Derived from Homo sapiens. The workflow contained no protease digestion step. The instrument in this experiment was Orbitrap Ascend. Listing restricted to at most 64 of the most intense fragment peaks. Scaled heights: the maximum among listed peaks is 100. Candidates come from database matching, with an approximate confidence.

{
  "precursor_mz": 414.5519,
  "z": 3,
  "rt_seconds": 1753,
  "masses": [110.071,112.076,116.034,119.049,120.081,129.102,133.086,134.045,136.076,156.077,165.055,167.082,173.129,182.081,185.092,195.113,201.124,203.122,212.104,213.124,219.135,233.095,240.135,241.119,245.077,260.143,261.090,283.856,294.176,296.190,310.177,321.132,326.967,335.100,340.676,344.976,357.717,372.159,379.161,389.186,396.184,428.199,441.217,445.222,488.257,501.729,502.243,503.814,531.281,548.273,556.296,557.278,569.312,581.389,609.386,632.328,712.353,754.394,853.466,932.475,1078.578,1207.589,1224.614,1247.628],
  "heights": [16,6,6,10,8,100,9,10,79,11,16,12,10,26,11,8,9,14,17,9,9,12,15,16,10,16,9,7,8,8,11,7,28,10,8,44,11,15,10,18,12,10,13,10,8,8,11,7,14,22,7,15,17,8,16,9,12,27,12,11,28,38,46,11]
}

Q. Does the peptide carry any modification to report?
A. No, nothing to report.

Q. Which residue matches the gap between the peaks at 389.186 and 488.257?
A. With a residue mass of 99.068, valine (V) matches the gap of 99.071.

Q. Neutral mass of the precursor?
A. The neutral mass is 1240.634 Da, from (m/z − 1.00728) × 3.

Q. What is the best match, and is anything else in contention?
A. KEMVGQKMKY (confident)

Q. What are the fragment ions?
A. 136.076 imm(Y), 182.081 y1, 240.135 b2-H2O, 241.119 b2-NH3, 310.177 y2, 340.676 y5-NH3^2, 372.159 b3-NH3, 389.186 b3, 441.217 y3, 445.222 internal GQKM, 488.257 b4, 548.273 y9-H2O^2, 557.278 y9^2, 569.312 y4, 754.394 y6, 853.466 y7, 932.475 b8

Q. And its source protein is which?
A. Phospholipase A and acyltransferase 4 (PLAAT4, Q9UL19), residues 97 to 106.

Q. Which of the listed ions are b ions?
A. b3, b4 and b8.

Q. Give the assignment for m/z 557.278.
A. At m/z 557.278 the ion is y9^2, which denotes the last 9 residues (EMVGQKMKY), charge 2+.